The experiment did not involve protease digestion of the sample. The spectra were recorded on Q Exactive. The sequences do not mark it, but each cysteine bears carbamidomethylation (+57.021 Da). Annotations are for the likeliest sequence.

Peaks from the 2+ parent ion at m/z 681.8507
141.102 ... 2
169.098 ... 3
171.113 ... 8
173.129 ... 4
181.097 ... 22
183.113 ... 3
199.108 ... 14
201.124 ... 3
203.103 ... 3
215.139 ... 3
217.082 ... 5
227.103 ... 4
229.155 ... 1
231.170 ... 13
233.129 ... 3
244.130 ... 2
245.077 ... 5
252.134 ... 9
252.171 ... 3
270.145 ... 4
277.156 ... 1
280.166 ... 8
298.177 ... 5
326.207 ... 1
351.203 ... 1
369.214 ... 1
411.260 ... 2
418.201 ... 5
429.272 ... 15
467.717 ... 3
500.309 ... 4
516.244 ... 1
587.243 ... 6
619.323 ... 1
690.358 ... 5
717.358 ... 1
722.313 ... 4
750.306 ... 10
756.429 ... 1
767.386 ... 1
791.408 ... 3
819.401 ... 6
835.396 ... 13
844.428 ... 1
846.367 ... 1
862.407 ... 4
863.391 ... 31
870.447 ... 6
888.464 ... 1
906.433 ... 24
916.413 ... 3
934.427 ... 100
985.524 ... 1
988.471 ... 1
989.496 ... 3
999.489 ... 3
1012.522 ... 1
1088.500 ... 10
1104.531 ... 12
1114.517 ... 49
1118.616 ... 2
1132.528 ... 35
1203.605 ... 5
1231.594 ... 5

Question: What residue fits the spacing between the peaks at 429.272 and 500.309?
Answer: The two peaks differ by 71.037; this matches alanine (A), residue mass 71.037.

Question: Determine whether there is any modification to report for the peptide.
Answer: None to report.

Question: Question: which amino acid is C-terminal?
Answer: L/I = leucine or isoleucine.

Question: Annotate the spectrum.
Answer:
| m/z | ion |
|---|---|
| 231.17 | y2 +VL |
| 429.27 | y4 +PT |
| 500.31 | y5 +A |
| 1118.62 | y10 |
| 245.08 | b2 +DE |
| 587.24 | b5 +GER |
| 750.31 | b6 +Y |
| 863.39 | b7 +I |
| 934.43 | b8 +A |
| 467.72 | b8++ |
| 516.24 | b9++ +P |
| 1132.53 | b10 +T |
| 1231.59 | b11 +V |
| 411.26 | y4-H2O |
| 846.37 | b7-NH3 |
| 916.41 | b8-H2O |
| 1114.52 | b10-H2O |
| 217.08 | a2 |
| 722.31 | a6 |
| 835.40 | a7 |
| 906.43 | a8 |
| 1104.53 | a10 |
| 1203.61 | a11 |
| 141.10 | int AP-CO |
| 169.10 | int AP |
| 171.11 | int PT-CO |
| 173.13 | int TV-CO |
| 181.10 | int PT-H2O |
| 183.11 | int TV-H2O |
| 199.11 | int PT |
| 201.12 | int TV |
| 252.13 | int APT-H2O |
| 270.15 | int APT |
| 277.16 | int YI |
| 280.17 | int PTV-H2O |
| 298.18 | int PTV |
| 369.21 | int APTV |

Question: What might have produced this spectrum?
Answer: DEGERYIAPTVL (very high)

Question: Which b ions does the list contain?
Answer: b2, b5, b6, b7, b8, b9, b10 and b11.

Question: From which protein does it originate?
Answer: Aldehyde dehydrogenase family 3 member B2 (Aldh3b2, E9Q3E1, Mus musculus), residues 323 to 334 (shared; other genes: 2).

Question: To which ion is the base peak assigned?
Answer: Identity of m/z 934.427: b8 - the first 8 residues (DEGERYIA), charge 1+.

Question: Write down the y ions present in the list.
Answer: y2, y4, y5 and y10.